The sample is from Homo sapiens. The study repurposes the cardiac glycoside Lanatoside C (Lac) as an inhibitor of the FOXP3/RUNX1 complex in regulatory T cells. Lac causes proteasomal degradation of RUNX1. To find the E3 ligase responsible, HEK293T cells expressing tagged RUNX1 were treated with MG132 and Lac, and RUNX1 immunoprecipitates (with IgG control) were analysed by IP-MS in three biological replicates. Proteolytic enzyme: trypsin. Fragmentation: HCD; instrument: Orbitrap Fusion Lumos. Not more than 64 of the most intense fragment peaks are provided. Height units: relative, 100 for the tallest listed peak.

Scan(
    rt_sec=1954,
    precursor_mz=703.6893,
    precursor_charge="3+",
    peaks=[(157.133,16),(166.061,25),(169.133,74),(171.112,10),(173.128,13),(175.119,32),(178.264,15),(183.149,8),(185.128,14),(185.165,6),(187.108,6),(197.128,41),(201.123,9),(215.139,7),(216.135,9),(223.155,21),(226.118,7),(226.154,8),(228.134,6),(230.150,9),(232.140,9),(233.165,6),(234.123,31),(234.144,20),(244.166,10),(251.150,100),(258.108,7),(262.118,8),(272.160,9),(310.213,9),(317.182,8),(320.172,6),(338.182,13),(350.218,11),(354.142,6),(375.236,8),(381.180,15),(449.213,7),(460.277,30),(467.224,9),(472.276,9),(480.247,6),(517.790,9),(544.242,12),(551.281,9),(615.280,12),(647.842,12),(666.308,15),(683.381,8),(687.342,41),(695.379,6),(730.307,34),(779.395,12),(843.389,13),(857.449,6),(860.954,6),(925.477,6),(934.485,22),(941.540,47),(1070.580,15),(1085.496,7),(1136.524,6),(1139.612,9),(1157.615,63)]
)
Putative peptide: PVLTKEQLDNQLDAYM(ox)SK
ID confidence: 99%
Formula: C91H149N23O32S; Calculated mass: 2108.0460 Da; Error: +0.0 ppm; Explained intensity: 30%; Bonds covered: 9 of 17; Residues the ladder does not order: P1-V2, T4-D9, N10-Q11, S17-K18
Explained peaks: y2 234.144, y3 381.180, y4 544.242, y5 615.280, y6 730.307, y7 843.389, y9 1085.496, b2 197.128, b3 310.213, y2-H2O 216.135, y3-CH4SO 317.182, y4-CH4SO 480.247, y5-CH4SO 551.281, y6-CH4SO 666.308, y7-CH4SO 779.395, y10-CH4SO 1136.524, a2 169.133, internal-LTKE 472.276